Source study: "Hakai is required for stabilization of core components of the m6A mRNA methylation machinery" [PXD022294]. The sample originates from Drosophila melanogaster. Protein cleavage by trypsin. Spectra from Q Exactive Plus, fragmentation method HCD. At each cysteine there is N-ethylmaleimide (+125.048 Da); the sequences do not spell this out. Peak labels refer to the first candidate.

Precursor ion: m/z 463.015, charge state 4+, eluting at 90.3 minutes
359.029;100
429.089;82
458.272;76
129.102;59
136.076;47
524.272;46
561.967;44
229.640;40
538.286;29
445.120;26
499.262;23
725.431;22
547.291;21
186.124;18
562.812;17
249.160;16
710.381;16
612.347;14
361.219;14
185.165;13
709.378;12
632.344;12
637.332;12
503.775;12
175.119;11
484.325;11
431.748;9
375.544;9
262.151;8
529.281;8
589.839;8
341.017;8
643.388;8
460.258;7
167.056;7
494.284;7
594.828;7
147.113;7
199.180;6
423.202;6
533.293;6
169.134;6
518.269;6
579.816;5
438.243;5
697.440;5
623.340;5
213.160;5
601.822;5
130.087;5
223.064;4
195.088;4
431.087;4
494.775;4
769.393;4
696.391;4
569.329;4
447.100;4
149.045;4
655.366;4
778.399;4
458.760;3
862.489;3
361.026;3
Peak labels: 175.119 (y1 +R), 262.151 (y2 +S), 361.219 (y3 +V), 458.272 (y4 +P), 229.640 (y4²⁺), 643.388 (y6 +GK), 494.284 (y10²⁺), 562.812 (y11²⁺ +H), 375.544 (y11³⁺), 499.262 (b4), 612.347 (b5 +L), 725.431 (b6 +I), 862.489 (b7 +H), 431.748 (b7²⁺), 460.258 (b8²⁺ +G), 503.775 (b9²⁺ +S), 547.291 (b10²⁺ +S), 632.344 (b12²⁺ +IG), 696.391 (b13²⁺ +K), 494.775 (b9-H2O²⁺), 538.286 (b10-H2O²⁺), 594.828 (b11-H2O²⁺), 623.340 (b12-H2O²⁺), 697.440 (a6), 458.760 (precursor-NH3⁴⁺)
Candidate: RLNDLIHGSSIGKPVSR
Reliability: 0.99
Not ruled out: -
Explained intensity: 37%; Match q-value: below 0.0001; Taxon: Drosophila melanogaster; Neutral mass: 1848.031 Da; Residues whose order the peaks leave open: R1-D4